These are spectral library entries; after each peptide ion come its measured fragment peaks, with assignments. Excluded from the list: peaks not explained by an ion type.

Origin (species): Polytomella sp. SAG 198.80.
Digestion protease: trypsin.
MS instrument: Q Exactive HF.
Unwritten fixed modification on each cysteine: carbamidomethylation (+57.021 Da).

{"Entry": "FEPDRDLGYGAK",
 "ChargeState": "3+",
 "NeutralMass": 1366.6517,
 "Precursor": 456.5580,
 "m_z": [120.081, 129.102, 130.086, 136.076, 147.113, 201.124, 218.150, 249.124, 275.173, 277.118, 286.141, 437.201, 440.236, 484.217, 495.251, 537.769, 546.277, 608.341, 610.800],
 "height": [25, 15, 6, 9, 10, 35, 5, 26, 7, 8, 3, 6, 13, 10, 5, 7, 100, 8, 7],
 "assignment": ["Imm-F", "y1-H2O", "y1-NH3", "Imm-Y", "y1", "y2-NH3", "y2", "a2", "y3", "b2", "internal DLG", "b7++", "y8++", "internal PDRD", "y5", "y10-NH3++", "y10++", "y6", "y11++"]}
Probability correct: 0.99

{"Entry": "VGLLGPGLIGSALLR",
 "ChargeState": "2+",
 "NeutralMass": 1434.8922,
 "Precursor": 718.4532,
 "m_z": [129.102, 175.118, 212.102, 258.144, 270.180, 284.198, 325.188, 341.218, 498.813, 616.377, 729.463, 842.545, 899.561, 996.620, 1053.639],
 "height": [2, 2, 1, 1, 6, 1, 2, 1, 4, 21, 23, 6, 9, 78, 100],
 "assignment": ["a2", "y1", "internal GPG", "internal IGS", "b3", "internal GLL", "internal LGPG", "internal GLLG", "y10++", "y6", "y7", "y8", "y9", "y10", "y11"]}
Probability correct: 0.99